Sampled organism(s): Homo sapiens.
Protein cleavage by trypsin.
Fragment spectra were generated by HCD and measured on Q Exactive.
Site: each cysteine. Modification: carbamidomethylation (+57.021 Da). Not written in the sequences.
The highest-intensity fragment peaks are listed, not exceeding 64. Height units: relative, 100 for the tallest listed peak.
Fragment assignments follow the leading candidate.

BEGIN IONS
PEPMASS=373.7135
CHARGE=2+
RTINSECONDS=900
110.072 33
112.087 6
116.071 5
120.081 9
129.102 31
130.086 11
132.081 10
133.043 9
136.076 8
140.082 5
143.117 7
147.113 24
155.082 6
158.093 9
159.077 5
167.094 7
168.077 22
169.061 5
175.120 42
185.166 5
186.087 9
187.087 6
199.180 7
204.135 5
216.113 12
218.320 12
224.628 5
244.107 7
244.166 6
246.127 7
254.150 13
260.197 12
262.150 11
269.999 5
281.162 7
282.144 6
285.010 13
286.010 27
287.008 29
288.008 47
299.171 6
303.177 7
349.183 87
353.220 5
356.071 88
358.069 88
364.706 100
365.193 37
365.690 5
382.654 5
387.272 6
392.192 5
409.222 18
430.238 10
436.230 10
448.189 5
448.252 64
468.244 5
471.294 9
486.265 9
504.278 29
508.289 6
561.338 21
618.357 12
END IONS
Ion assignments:
mz,ion
175.120,y(1) +R
262.150,y(2) +S
349.183,y(3) +S
448.252,y(4) +V
224.628,y(4)^2
561.338,y(5) +L
618.357,y(6) +G
186.087,b(2) +QG
299.171,b(3) +L
430.238,y(4)-18
216.113,y(4)-17^2
168.077,b(2)-18
169.061,b(2)-17
281.162,b(3)-18
282.144,b(3)-17
468.244,b(5)-17
158.093,a(2)
364.706,precursor-18^2
365.193,precursor-17^2
112.087,immonium R-17
Top hit: QGLVSSR (prob. 99%)
Elemental formula: C30H55N11O11
Calculated mass: 745.4083 Da
Precursor mass error: +5.6 ppm
Cleavages seen: 6 of 6
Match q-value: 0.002
Precursor neutral mass: 745.412 Da